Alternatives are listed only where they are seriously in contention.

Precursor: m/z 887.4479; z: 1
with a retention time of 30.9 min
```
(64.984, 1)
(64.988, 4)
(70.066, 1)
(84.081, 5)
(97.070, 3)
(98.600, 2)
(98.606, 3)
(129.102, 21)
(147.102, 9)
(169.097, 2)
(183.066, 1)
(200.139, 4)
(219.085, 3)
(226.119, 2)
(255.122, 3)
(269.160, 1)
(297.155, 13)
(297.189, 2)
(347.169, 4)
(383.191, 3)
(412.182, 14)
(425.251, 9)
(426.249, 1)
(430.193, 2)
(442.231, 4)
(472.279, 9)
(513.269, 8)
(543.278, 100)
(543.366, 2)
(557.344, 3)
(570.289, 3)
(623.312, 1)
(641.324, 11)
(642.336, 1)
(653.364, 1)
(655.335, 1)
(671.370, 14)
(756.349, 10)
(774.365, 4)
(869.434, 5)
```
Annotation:
| m/z | ion |
|---|---|
| 70.066 | Imm-P |
| 84.081 | Imm-K-NH3 |
| 169.097 | internal PA |
| 226.119 | internal PAG |
| 297.155 | internal PAGA |
| 412.182 | internal PAGAD |
| 442.231 | b4+ |
| 513.269 | b5+ |
| 543.278 | y6+ |
| 570.289 | b6+ |
| 623.312 | b7-H2O+ |
| 641.324 | b7+ |
| 653.364 | y7-H2O+ |
| 671.370 | y7+ |
| 756.349 | b8+ |
| 869.434 | prec-H2O+ |
Peptide: SEKPAGADL (prob. 0.99)
Molecular formula: C37H62N10O15
Calculated mass: 886.4396 Da
Precursor mass error: +1.1 ppm
Matched intensity: 66%
Protein: Elongin-A (ELOA, Q14241)
Protein positions: 462-470
Precursor neutral mass: 886.441 Da
Order not fixed by the main ion series: S1-E2

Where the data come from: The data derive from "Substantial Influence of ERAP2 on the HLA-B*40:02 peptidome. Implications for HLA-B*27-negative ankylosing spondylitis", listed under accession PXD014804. This sample is of Homo sapiens origin. Sample conditions: strain: HMy2.C1R transfected with HLA-B*40:02; material: B lymphoblastoid cells; extract: HLA class I-bound peptides (W6/32 immunoaffinity, acid elution). The experiment did not involve protease digestion of the sample. The spectra come from Q Exactive, and fragmentation was by HCD.